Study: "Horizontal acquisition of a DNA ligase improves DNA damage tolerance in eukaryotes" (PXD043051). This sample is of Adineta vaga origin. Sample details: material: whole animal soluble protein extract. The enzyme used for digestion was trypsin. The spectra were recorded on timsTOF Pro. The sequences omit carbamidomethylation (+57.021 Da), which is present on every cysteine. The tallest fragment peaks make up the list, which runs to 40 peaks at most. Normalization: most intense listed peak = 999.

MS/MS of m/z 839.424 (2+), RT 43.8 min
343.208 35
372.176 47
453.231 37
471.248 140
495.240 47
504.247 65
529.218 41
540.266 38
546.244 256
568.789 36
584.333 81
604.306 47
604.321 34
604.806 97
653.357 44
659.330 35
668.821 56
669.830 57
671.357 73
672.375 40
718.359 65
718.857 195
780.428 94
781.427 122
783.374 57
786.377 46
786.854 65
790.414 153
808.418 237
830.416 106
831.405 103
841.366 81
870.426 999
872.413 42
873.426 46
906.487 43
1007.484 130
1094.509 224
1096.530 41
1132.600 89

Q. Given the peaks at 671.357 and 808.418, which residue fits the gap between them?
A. The gap comes to 137.061. The residue that fits is histidine (H), residue mass 137.059.

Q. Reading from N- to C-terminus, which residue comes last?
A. R (arginine).

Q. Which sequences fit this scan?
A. LEVELSHPNIPNCR
Certainty: 99%

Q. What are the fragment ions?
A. 453.231 [b4-H2O]; 471.248 [b4]; 504.247 [y8^2]; 529.218 [y4-NH3]; 546.244 [y4]; 584.333 [b5]; 604.306 [y10^2]; 653.357 [b6-H2O]; 659.330 [y5]; 668.821 [y11^2]; 671.357 [b6]; 718.359 [y12^2]; 780.428 [a7]; 790.414 [b7-H2O]; 808.418 [b7]; 830.416 [parent-H2O^2]; 870.426 [y7]; 1007.484 [y8]; 1094.509 [y9]; 1132.600 [b10]

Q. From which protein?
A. Uncharacterized protein (EDS130_LOCUS24124, A0A814UUX1, Adineta ricciae), residues 10922 to 10935; number of other genes with the same peptide: 1.

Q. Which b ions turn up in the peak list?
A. b4, b5, b6, b7 and b10.

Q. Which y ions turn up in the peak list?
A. y4, y5, y7, y8, y9, y10, y11 and y12.